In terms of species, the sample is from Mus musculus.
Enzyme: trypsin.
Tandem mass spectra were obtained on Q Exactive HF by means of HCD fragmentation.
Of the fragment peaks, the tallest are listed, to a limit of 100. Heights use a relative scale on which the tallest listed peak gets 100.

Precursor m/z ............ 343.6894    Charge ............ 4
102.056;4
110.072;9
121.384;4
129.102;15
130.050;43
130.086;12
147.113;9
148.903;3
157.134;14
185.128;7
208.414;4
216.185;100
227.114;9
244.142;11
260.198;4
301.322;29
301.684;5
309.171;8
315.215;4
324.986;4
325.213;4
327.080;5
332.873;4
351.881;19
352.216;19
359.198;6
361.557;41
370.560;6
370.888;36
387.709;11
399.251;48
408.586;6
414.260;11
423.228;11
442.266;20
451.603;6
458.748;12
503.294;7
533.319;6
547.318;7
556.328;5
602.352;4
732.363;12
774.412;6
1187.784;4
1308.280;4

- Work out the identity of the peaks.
    147.113 y1
  503.294 y4
  301.684 y5^2
  359.198 y6^2
  774.412 y7
  387.709 y7^2
  423.228 y8^2
  244.142 b2
  129.102 y1-H2O
  130.086 y1-NH3
  227.114 b2-NH3
  315.215 a3
  102.056 immonium E

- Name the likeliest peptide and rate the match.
  SRVPSAGDVERAK, 99%

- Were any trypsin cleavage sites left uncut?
  2 missed, following R2 and R11.

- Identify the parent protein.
  Mitochondrial import receptor subunit TOM34 (Tomm34, Q9CYG7), residues 182 to 194.

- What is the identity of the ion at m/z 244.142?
  The signal at m/z 244.142 corresponds to b2, namely the first 2 residues (SR), charge 1+.